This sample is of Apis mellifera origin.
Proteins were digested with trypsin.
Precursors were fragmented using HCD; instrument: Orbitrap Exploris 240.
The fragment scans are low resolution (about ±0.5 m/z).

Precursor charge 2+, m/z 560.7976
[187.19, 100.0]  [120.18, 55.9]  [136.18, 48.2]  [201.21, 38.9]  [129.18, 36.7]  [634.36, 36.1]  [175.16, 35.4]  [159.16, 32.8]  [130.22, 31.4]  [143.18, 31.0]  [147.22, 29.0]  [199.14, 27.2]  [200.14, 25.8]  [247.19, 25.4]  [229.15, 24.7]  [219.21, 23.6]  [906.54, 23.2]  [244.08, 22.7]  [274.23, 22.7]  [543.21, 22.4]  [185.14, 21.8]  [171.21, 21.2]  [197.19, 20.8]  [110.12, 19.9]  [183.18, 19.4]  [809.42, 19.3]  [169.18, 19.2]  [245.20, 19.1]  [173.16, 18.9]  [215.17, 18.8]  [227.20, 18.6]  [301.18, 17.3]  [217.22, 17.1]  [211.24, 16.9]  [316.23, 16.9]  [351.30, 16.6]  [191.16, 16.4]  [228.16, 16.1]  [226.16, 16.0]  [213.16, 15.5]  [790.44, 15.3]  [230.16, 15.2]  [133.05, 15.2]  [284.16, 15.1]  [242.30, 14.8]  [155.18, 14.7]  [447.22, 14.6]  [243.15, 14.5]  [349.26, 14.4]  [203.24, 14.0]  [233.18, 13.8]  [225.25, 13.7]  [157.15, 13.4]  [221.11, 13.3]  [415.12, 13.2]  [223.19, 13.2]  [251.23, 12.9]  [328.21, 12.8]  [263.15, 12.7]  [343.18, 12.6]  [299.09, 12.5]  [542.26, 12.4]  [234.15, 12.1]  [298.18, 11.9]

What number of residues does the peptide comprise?
Peptide length = 10 residues.

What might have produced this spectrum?
TIPTELDGFK
Match confidence: fairly confident

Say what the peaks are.
147.22,y1
351.30,y3
809.42,y7
906.54,y8
215.17,b2
542.26,b5
129.18,y1-18
197.19,b2-18
187.19,a2
284.16,a3
120.18,F immonium

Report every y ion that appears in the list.
y1, y3, y7 and y8.

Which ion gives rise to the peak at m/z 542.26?
The peak at m/z 542.26 belongs to b5, i.e. the first 5 residues (TIPTE), charge 1+.